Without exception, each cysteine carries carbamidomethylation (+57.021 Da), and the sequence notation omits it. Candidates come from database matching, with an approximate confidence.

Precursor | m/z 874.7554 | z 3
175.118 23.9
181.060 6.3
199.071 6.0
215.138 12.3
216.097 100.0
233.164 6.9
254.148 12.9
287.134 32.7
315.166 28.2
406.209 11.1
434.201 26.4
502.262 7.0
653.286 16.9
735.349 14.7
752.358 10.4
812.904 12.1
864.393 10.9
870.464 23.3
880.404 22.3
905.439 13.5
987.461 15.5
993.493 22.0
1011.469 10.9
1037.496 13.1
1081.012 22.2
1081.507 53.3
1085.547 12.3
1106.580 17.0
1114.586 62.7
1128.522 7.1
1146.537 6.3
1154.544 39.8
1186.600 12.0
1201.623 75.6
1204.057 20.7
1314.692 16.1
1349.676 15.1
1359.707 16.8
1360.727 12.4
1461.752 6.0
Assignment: SQVFSTYADNQPGVLIQVYEGER with a sodium ion in place of a proton (+21.982 Da); the site is not settled
Est. probability: 90%
Close rivals: nothing close
Neutral mass: 2621.244 Da
Peak labels:
175.118 23.9 y1
181.060 6.3 ?
199.071 6.0 b2-NH3
215.138 12.3 ?
216.097 100.0 b2
233.164 6.9 ?
254.148 12.9 internal PGV
287.134 32.7 y2-NH3
315.166 28.2 b3
406.209 11.1 ?
434.201 26.4 ?
502.262 7.0 ?
653.286 16.9 y5
735.349 14.7 ?
752.358 10.4 y6
812.904 12.1 ?
864.393 10.9 ?
870.464 23.3 ?
880.404 22.3 y7
905.439 13.5 y16 2+
987.461 15.5 ?
993.493 22.0 y8
1011.469 10.9 ?
1037.496 13.1 y18 2+
1081.012 22.2 y19 2+
1081.507 53.3 y19 2+ iso1
1085.547 12.3 ?
1106.580 17.0 y9
1114.586 62.7 ?
1128.522 7.1 ?
1146.537 6.3 ?
1154.544 39.8 y20 2+
1186.600 12.0 ?
1201.623 75.6 ?
1204.057 20.7 y21 2+
1314.692 16.1 ?
1349.676 15.1 ?
1359.707 16.8 y12
1360.727 12.4 ?
1461.752 6.0 ?

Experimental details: Protease for the digest: trypsin. Measured on Q Exactive.